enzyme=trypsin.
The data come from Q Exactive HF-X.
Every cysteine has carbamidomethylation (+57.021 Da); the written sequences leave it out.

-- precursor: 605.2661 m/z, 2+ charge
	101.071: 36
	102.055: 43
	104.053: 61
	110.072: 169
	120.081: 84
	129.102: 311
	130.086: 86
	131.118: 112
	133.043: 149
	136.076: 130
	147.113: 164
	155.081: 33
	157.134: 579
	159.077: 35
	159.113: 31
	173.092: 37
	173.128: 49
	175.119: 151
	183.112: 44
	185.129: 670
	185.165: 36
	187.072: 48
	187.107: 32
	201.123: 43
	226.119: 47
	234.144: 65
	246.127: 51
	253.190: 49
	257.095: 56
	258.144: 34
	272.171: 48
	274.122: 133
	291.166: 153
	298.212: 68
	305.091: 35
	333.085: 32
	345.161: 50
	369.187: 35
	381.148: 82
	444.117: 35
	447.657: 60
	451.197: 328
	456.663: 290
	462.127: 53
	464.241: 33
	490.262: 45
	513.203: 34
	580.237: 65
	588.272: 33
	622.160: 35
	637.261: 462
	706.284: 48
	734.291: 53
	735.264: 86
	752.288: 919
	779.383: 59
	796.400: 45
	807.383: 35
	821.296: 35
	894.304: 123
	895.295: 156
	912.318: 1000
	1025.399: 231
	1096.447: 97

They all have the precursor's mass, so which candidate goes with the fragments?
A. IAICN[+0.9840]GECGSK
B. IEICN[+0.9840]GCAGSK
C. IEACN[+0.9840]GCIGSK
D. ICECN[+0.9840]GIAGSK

A: IAICN[+0.9840]GECGSK. Matched b and y fragment ions: 14 for A, 4 for B, 4 for C and 5 for D.

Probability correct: 99%
What each peak is:
ion	m/z
y_8	912.318
y_7	752.288
b_2	185.129
a_2	157.134
y_6	637.261
y_4	451.197
y_1-H2O	129.102
y_8++	456.663
y_9	1025.399
y_1	147.113
y_8-NH3	895.295
y_3	291.166
imm(C(cam))	133.043
internal-IC	274.122
y_8-H2O	894.304
y_10	1096.447
y_7-NH3	735.264
y_1-NH3	130.086
b_3	298.212
y_5	580.237
y_2	234.144
y_8-H2O++	447.657
internal-CN[+0.9840]GE	462.127
internal-IC-CO	246.127
internal-AIC	345.161
internal-GE	187.072
imm(E)	102.055
internal-GE-CO	159.077
internal-CGS	305.091
y_9++	513.203
internal-CN[+0.9840]G	333.085